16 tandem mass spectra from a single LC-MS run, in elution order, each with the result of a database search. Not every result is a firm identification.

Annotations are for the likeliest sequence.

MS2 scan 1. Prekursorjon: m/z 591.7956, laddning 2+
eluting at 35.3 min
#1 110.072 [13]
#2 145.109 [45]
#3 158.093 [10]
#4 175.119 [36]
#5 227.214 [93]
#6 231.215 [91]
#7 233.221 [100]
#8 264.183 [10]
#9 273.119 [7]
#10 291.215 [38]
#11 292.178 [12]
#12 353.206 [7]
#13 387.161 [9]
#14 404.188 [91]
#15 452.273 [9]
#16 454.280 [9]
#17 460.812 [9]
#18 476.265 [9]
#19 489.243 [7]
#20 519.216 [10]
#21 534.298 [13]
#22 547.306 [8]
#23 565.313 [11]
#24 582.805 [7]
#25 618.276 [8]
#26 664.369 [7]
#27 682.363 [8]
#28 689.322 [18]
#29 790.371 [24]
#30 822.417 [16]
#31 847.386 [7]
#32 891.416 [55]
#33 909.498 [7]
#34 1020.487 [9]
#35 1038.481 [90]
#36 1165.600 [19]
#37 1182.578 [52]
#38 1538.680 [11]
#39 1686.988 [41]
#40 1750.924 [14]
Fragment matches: 145.109 -> cleaved tag, 158.093 -> y1-NH3, 175.119 -> y1, 264.183 -> a1, 273.119 -> y2-NH3, 292.178 -> b1, 387.161 -> y4-NH3, 404.188 -> y4, 476.265 -> b3-H2O, 519.216 -> y5, 565.313 -> b4, 689.322 -> y7, 790.371 -> y8, 891.416 -> y9
Best candidate: (+144.10)-FTTAVN(+0.98)GGDR - firm, 99%
Modified residues: an iTRAQ 4-plex tag on the N-terminus and deamidation on N6
Mass error: -2.7 ppm
Matched intensity: 33%
Cleavages seen: 7 of 9
Protein match: Na(+)-translocating NADH-quinone reductase subunit A (nqrA, Q5F6Y0)

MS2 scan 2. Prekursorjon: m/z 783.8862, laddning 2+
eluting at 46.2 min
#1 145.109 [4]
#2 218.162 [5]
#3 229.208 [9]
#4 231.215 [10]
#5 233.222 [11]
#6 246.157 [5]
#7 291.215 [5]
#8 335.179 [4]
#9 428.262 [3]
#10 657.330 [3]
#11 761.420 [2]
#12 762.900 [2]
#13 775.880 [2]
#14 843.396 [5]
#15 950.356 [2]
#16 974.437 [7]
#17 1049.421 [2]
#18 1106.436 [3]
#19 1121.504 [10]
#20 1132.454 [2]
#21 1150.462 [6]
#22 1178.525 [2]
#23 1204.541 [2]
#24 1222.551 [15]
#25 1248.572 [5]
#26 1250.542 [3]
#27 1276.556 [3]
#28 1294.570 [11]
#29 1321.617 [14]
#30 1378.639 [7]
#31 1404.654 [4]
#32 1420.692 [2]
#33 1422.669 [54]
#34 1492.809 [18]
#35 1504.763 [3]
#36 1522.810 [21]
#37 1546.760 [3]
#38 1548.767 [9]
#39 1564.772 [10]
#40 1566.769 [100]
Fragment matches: 145.109 -> cleaved tag, 218.162 -> a1, 246.157 -> b1, 291.215 -> y1, 428.262 -> b3-H2O, 843.396 -> y6, 974.437 -> y7, 1121.504 -> y8, 1204.541 -> y9-H2O, 1222.551 -> y9, 1248.572 -> a10, 1276.556 -> b10, 1321.617 -> y10, 1566.769 -> precursor
Best candidate: (+144.10)-TVTFMGENTEK(+144.10) and a sodium ion in place of a proton (+21.982 Da), position not fixed by the fragments - good, 90%

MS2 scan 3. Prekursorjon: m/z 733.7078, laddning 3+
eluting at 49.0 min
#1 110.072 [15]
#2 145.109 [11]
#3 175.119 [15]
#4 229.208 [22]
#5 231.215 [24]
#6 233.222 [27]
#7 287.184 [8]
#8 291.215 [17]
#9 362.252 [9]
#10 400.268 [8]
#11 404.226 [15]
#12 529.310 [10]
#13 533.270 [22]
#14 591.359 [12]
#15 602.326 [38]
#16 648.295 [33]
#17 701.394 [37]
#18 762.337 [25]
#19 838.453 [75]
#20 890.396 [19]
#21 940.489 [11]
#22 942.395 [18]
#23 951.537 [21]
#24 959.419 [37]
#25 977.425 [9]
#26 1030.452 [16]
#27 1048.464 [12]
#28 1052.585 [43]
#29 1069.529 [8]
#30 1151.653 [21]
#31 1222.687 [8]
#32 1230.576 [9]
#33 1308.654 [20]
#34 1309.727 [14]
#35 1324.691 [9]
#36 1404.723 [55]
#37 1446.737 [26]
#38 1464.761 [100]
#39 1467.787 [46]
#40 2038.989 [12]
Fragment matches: 110.072 -> immonium H, 145.109 -> cleaved tag, 175.119 -> y1, 404.226 -> b3, 533.270 -> b4, 602.326 -> y5, 648.295 -> b5, 701.394 -> y6, 762.337 -> b6, 838.453 -> y7, 890.396 -> b7, 951.537 -> y8, 959.419 -> b8-H2O, 977.425 -> b8, 1030.452 -> b9-H2O, 1048.464 -> b9, 1052.585 -> y9, 1151.653 -> y10, 1222.687 -> y11, 1230.576 -> b11-H2O, 1309.727 -> y12
Best candidate: (+144.10)-STAEDNQSAVTIHVLQGER - firm, 99%
Modified residues: an iTRAQ 4-plex tag on the N-terminus
Mass error: -1.5 ppm
Matched intensity: 53%
Cleavages seen: 13 of 18
Protein match: Chaperone protein DnaK (dnaK, Q5F6W5)
Specificity: one end was not made by the enzyme

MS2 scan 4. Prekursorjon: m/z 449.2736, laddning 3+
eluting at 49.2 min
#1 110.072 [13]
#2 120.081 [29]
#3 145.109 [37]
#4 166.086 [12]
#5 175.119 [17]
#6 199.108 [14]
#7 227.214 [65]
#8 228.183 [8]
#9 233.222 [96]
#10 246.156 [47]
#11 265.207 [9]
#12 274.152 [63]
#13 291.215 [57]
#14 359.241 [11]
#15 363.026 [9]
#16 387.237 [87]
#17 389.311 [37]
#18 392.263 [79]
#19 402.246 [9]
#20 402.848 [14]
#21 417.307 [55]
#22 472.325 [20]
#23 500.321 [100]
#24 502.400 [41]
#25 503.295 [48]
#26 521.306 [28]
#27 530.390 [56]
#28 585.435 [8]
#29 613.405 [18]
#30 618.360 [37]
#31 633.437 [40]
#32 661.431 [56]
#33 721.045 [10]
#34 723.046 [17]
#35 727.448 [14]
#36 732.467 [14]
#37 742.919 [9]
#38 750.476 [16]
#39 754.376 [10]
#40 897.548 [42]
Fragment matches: 145.109 -> cleaved tag, 246.156 -> a1, 274.152 -> b1, 291.215 -> y1, 359.241 -> a2, 387.237 -> b2, 392.263 -> y2, 472.325 -> a3, 500.321 -> b3, 503.295 -> y3-H2O, 521.306 -> y3, 613.405 -> b4, 618.360 -> y4, 727.448 -> b5
Best candidate: (+144.10)-EILLNPETK(+144.10) at M+1 - firm, 99%
Modified residues: an iTRAQ 4-plex tag on the N-terminus and an iTRAQ 4-plex tag on K9
Matched intensity: 48%
Cleavages seen: 8 of 8
Protein match: Thymidylate kinase (tmk, Q5F9Z5)

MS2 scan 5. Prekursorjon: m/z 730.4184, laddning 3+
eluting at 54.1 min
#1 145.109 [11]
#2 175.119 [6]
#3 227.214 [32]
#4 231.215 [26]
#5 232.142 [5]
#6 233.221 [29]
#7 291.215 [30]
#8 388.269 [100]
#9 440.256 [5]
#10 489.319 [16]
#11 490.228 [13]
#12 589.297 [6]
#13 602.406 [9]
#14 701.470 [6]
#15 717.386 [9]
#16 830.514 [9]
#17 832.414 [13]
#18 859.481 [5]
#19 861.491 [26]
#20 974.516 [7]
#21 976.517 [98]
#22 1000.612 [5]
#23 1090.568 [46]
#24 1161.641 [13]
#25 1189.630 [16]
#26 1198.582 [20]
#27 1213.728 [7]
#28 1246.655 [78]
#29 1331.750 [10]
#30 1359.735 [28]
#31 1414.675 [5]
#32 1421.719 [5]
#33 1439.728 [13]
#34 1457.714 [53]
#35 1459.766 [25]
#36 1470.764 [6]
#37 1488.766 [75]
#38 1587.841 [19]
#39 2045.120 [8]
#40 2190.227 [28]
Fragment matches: 145.109 -> cleaved tag, 232.142 -> b1, 291.215 -> y1, 388.269 -> y2, 489.319 -> y3, 490.228 -> b3, 589.297 -> b4, 602.406 -> y4, 701.470 -> y5, 830.514 -> y6, 861.491 -> b5, 976.517 -> b6, 1000.612 -> y8, 1090.568 -> b7, 1161.641 -> a8, 1189.630 -> b8, 1213.728 -> y10, 1246.655 -> b9, 1331.750 -> a10, 1359.735 -> b10, 1470.764 -> b11-H2O, 1488.766 -> b11, 1587.841 -> b12
Best candidate: (+144.10)-SEEVK(+144.10)N(+0.98)NVGIEVLTPK(+144.10) - firm, 98%
Modified residues: an iTRAQ 4-plex tag on the N-terminus, an iTRAQ 4-plex tag on K5, deamidation on N6 and an iTRAQ 4-plex tag on K16
Mass error: +0.8 ppm
Matched intensity: 69%
Cleavages seen: 14 of 15

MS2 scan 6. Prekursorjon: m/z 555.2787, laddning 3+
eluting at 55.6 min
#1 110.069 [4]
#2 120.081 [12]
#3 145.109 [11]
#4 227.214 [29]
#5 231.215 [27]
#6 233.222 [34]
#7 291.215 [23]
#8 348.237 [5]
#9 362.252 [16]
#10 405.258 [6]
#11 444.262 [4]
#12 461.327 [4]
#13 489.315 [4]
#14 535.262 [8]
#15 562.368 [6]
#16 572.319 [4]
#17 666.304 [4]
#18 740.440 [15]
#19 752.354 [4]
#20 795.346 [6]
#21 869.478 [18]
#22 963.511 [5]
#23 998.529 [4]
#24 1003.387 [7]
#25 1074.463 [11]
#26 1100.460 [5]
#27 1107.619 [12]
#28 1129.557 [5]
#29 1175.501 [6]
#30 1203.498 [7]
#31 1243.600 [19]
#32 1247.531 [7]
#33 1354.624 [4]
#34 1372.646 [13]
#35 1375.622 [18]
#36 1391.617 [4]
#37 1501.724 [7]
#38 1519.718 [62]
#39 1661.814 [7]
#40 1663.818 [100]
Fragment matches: 120.081 -> immonium F, 145.109 -> cleaved tag, 291.215 -> y1, 362.252 -> y2, 461.327 -> y3, 535.262 -> b3, 562.368 -> y4, 666.304 -> b4, 795.346 -> b5, 869.478 -> y7, 998.529 -> y8, 1003.387 -> b7, 1129.557 -> y9, 1203.498 -> b9, 1243.600 -> y10, 1354.624 -> y11-H2O, 1372.646 -> y11, 1663.818 -> precursor
Best candidate: (+144.10)-FENMEEGVTVAK(+144.10) with a sodium ion in place of a proton (+21.982 Da); the site is not settled - good, 90%
Protein match: DNA-directed RNA polymerase subunit beta' (rpoC, Q5F5R6)

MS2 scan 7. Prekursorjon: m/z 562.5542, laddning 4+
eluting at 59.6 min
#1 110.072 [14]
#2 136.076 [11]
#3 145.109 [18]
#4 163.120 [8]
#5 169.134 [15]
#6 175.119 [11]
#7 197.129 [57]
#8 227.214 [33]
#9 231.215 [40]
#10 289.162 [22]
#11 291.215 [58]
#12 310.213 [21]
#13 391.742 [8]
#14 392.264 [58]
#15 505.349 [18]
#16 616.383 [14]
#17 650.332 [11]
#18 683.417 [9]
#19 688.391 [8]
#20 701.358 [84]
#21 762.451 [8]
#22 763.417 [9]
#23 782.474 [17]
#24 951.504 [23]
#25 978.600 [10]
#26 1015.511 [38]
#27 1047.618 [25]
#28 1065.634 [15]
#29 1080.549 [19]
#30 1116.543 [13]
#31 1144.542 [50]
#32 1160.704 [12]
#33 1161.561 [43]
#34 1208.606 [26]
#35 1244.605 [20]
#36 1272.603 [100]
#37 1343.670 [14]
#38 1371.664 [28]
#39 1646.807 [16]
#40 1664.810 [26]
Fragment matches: 110.072 -> immonium H, 145.109 -> cleaved tag, 291.215 -> y1, 392.264 -> y2, 505.349 -> y3, 616.383 -> y4-NH3, 688.391 -> b5-H2O, 762.451 -> y5, 951.504 -> b8-CH4SO, 1015.511 -> b8, 1080.549 -> b9-CH4SO, 1116.543 -> a9, 1144.542 -> b9, 1208.606 -> b10-CH4SO, 1244.605 -> a10, 1272.603 -> b10, 1343.670 -> a11, 1371.664 -> b11
Best candidate: (+144.10)-M(+15.99)TIVTHGDEQVIEQITK(+144.10) at M+1 - firm, 98%
Modified residues: an iTRAQ 4-plex tag on the N-terminus, oxidation on M1 and an iTRAQ 4-plex tag on K17
Matched intensity: 51%
Cleavages seen: 8 of 16

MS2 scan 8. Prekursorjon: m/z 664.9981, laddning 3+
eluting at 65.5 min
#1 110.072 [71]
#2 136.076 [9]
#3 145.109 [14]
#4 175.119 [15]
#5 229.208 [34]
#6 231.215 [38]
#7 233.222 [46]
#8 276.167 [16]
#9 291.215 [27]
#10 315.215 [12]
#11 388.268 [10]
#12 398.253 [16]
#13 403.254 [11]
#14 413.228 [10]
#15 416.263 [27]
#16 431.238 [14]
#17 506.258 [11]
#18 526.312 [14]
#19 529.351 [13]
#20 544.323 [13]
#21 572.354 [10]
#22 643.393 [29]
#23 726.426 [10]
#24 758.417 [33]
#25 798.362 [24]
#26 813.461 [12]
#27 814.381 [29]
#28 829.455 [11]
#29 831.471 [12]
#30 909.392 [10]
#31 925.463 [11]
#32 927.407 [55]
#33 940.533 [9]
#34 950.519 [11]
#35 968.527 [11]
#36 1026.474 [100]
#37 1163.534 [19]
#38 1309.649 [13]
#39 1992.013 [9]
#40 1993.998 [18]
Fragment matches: 110.072 -> immonium H, 136.076 -> immonium Y, 145.109 -> cleaved tag, 175.119 -> y1, 413.228 -> b3-H2O, 431.238 -> b3, 526.312 -> b4-H2O, 544.323 -> b4, 643.393 -> b5, 758.417 -> b6, 829.455 -> b7, 1026.474 -> y8, 1163.534 -> y9
Best candidate: (+144.10)-AQSLVDAHPDTYFMPR at M+1 - firm, 99%
Modified residues: an iTRAQ 4-plex tag on the N-terminus
Matched intensity: 41%
Cleavages seen: 7 of 15

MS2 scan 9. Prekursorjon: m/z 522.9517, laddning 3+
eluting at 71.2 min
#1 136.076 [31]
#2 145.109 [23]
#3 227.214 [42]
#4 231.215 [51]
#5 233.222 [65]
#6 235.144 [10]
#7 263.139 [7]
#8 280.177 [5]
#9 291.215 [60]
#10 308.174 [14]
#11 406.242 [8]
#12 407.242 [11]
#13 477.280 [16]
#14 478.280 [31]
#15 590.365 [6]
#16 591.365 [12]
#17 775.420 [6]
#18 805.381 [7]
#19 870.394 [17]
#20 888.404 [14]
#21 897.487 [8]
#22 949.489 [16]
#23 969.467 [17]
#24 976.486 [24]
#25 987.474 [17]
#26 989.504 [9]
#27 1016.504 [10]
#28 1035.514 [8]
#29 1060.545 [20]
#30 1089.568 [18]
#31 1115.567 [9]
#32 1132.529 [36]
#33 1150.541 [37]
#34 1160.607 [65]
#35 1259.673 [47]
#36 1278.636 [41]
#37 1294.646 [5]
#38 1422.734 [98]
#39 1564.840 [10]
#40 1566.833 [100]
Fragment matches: nothing assigned
Best candidate: none found

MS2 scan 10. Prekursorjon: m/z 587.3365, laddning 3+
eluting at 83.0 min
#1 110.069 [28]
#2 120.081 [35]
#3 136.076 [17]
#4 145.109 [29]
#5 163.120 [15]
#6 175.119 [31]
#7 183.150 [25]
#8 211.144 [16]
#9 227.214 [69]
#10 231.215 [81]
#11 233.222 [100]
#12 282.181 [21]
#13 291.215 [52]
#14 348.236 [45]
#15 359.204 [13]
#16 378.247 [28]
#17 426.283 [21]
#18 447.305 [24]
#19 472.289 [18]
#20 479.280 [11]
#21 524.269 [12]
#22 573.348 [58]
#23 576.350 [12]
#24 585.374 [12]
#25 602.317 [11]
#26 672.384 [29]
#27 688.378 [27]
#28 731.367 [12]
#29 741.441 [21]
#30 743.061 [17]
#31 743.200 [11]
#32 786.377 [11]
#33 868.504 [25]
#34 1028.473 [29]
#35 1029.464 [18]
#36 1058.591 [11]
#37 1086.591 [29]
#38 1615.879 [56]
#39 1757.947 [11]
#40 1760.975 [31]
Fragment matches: 120.081 -> immonium F, 145.109 -> cleaved tag, 175.119 -> y1, 426.283 -> b3, 573.348 -> b4, 688.378 -> y5, 741.441 -> b6-H2O, 786.377 -> y6-NH3
Best candidate: (+144.10)-PIAFVSVVDDEIRR - fair, 65%

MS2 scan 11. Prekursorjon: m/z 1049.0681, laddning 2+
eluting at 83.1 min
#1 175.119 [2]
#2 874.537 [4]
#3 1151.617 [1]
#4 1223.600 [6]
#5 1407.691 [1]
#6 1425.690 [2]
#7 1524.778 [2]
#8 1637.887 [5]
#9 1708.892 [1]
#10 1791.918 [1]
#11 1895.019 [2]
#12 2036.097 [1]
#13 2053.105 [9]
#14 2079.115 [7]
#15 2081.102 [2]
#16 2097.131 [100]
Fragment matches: 175.119 -> y1, 874.537 -> y8, 1223.600 -> b11, 1407.691 -> b13-H2O, 1425.690 -> b13, 1524.778 -> b14, 1708.892 -> b16, 1791.918 -> b17-H2O, 2097.131 -> precursor
Best candidate: (+144.10)-VSEGTLLNAGDTTVLATIR plus a sodium ion in place of a proton (+21.982 Da), site not determined - tentative, 40%

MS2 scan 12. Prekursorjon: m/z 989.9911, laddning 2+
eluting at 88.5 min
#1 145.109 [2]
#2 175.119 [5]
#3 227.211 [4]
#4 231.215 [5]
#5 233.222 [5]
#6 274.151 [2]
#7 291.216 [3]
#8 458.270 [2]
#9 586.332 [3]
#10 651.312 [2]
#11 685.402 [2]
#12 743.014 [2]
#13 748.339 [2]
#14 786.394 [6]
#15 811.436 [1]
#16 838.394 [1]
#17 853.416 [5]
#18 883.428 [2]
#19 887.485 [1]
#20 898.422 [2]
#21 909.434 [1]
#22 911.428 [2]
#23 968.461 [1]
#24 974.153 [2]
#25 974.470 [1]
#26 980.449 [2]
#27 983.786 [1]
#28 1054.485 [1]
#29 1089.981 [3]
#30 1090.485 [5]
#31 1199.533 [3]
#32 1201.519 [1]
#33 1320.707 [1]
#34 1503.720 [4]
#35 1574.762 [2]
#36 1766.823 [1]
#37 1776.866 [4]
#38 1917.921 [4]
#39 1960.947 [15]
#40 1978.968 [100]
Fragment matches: 145.109 -> cleaved tag, 175.119 -> y1, 274.151 -> b1, 853.416 -> y16++, 1320.707 -> y13, 1503.720 -> b13, 1574.762 -> b14, 1978.968 -> precursor
Best candidate: (+144.10)-EAYELGFTNAAIGAMVR, carrying a sodium ion in place of a proton (+21.982 Da) at an undetermined site - tentative, 40%

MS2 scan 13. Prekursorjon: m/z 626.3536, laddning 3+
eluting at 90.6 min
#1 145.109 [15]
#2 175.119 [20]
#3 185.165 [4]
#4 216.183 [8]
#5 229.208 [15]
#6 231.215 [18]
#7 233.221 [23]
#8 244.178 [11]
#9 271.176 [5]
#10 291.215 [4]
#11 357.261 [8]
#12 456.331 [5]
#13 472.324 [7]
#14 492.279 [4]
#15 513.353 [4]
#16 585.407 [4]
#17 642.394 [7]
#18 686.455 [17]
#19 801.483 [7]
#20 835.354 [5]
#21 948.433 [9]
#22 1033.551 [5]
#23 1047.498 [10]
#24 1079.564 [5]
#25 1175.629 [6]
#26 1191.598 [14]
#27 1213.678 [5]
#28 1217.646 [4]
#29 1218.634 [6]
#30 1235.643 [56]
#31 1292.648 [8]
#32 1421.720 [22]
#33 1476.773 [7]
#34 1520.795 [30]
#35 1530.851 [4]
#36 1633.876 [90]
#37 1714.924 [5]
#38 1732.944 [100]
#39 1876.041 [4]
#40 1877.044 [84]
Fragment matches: 145.109 -> cleaved tag, 175.119 -> y1, 216.183 -> a1, 244.178 -> b1, 271.176 -> y2-NH3, 357.261 -> b2, 456.331 -> b3, 472.324 -> y4, 513.353 -> b4, 585.407 -> y5, 642.394 -> b5, 686.455 -> y6, 801.483 -> y7, 1191.598 -> b10, 1217.646 -> y11-H2O, 1218.634 -> y11-NH3, 1292.648 -> b11, 1421.720 -> y13, 1476.773 -> b13, 1520.795 -> y14, 1633.876 -> y15, 1877.044 -> precursor
Best candidate: (+144.10)-VLVGEPSVEDTIAILR, carrying a sodium ion in place of a proton (+21.982 Da) at an undetermined site - good, 90%

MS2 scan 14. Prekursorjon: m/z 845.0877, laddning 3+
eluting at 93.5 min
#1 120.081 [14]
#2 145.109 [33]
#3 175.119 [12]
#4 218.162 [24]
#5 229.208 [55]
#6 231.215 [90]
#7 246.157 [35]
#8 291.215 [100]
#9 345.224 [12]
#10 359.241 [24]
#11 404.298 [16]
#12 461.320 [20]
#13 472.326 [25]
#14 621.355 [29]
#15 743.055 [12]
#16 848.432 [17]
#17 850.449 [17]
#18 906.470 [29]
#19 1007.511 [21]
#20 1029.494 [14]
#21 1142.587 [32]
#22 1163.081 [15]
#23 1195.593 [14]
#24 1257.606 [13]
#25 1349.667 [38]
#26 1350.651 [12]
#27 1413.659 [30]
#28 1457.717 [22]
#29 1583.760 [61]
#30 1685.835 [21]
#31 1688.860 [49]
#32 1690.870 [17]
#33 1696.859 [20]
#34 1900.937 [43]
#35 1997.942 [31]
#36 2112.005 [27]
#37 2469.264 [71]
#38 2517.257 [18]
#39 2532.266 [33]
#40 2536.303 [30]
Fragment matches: 145.109 -> cleaved tag, 218.162 -> a1, 246.157 -> b1, 291.215 -> y1, 359.241 -> b2, 404.298 -> y2, 461.320 -> y3, 472.326 -> b3, 621.355 -> y4, 848.432 -> b6, 906.470 -> y7, 1007.511 -> y8, 1257.606 -> y10, 1349.667 -> b11-CH4SO, 1413.659 -> b11, 1457.717 -> y12, 1685.835 -> y14, 1997.942 -> y17-CH4SO
Best candidate: (+144.10)-TLLM(+15.99)NDLDSLDITGPMC(+57.02)GIK(+144.10) and a sodium ion in place of a proton (+21.982 Da), position not fixed by the fragments - good, 90%

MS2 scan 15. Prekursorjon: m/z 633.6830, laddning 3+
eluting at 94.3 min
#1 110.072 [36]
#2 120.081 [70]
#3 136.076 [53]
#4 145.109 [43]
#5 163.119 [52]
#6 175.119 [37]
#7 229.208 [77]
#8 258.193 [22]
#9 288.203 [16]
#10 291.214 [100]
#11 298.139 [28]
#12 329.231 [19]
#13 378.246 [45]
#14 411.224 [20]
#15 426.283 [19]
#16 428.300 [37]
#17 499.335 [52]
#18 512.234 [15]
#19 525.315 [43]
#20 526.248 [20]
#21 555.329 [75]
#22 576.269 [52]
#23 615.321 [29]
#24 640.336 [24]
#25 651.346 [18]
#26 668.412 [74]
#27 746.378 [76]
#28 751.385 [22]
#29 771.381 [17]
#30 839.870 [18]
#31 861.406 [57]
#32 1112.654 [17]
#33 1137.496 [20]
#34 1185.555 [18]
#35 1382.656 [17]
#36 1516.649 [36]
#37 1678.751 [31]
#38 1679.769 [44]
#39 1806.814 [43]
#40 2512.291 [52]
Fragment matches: 145.109 -> cleaved tag, 175.119 -> y1, 258.193 -> b1, 298.139 -> PAE internal, 411.224 -> PAEI internal, 426.283 -> b3, 555.329 -> b4, 576.269 -> y5, 668.412 -> b5, 746.378 -> y7, 861.406 -> y8
Best candidate: (+144.10)-IPAEIIGSIN(+0.98)GIAENSR - firm, 99%
Modified residues: an iTRAQ 4-plex tag on the N-terminus and deamidation on N10
Mass error: +2.1 ppm
Matched intensity: 33%
Cleavages seen: 8 of 16
Protein match: Lon protease (lon, A0A6G7API9)

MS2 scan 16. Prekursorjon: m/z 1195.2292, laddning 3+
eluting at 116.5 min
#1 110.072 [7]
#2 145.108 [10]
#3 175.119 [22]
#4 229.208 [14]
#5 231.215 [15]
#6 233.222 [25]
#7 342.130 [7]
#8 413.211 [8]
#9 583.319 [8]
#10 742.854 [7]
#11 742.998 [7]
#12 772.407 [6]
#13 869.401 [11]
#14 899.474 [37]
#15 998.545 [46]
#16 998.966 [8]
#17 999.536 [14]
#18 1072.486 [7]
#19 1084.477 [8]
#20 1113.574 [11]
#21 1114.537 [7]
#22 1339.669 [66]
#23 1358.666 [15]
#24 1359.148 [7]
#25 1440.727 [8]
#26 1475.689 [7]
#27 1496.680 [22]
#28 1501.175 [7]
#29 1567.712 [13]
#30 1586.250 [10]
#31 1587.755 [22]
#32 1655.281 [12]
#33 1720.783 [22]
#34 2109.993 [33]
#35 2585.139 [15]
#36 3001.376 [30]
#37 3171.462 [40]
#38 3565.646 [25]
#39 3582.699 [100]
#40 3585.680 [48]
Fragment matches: 110.072 -> immonium H, 145.108 -> cleaved tag, 175.119 -> y1, 342.130 -> PED internal, 413.211 -> b2, 583.319 -> b4, 869.401 -> b7, 899.474 -> y8, 998.545 -> y9, 998.966 -> b17++, 1072.486 -> b18++, 1113.574 -> y10, 1339.669 -> y12, 1440.727 -> y13, 1501.175 -> y27++, 1586.250 -> y29++, 1587.755 -> y14, 2109.993 -> y19, 3001.376 -> y27, 3171.462 -> y29
Best candidate: (+144.10)-MHGLGNDFMVIDAVSQDFTPEDVPIAAWADR with a sodium ion in place of a proton (+21.982 Da); the site is not settled - tentative, 40%

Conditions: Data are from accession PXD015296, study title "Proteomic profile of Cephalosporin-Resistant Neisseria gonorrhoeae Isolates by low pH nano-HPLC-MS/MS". The biological source of the sample is Neisseria gonorrhoeae. Conditions of this sample: material: cells; medium: GC agar; time: 20 h growth; extract: whole-cell lysate, tryptic peptides; itraq channels: reference strain ATCC 49226 (114) and three cephalosporin-resistant clinical isolates (115, 116, 117). Proteins were proteolysed with trypsin. What were the spectra measured on? Q Exactive.